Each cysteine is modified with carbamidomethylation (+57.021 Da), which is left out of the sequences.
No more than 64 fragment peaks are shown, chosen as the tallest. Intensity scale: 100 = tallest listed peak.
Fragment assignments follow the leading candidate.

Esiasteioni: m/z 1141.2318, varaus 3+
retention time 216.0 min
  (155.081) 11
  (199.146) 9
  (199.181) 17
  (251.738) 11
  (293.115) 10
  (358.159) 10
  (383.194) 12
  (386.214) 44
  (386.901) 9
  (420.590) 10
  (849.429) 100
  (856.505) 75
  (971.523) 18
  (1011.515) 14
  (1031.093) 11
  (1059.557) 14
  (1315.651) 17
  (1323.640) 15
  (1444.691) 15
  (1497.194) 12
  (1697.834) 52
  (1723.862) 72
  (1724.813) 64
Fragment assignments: 386.214 [y4], 856.505 [y8], 971.523 [y9 +D], 1315.651 [y12 +EQS], 1444.691 [y13 +E], 1697.834 [y16 +PGV], 849.429 [y16²⁺], 1497.194 [y27²⁺], 1011.515 [b9], 1724.813 [b15], 199.181 [a2], 155.081 [internal-PG], 358.159 [internal-VEE], 383.194 [internal-EVPG]
Peptide call: LLTTSTEQHPN[Deamidated]LCEVPGVEEQSDPLFIGGPR - 0.80; LLTTSTEQ[Deamidated]HPNLCEVPGVEEQSDPLFIGGPR - 0.05; LLTTSTEQHPNLCEVPGVEEQSDPLFIGGPR at M+1 - 0.05
Protein match: Glutathione S-transferase C-terminal domain-containing protein (GSTCD, Q8NEC7) | Protein positions: 345-375 | Species: Homo sapiens

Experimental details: The sample was taken from Homo sapiens. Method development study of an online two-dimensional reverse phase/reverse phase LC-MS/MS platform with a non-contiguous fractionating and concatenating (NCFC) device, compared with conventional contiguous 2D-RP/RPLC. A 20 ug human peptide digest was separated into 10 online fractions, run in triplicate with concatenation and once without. Conditions of this sample: fraction: 08. The proteins had been digested by trypsin. Fragmentation by HCD.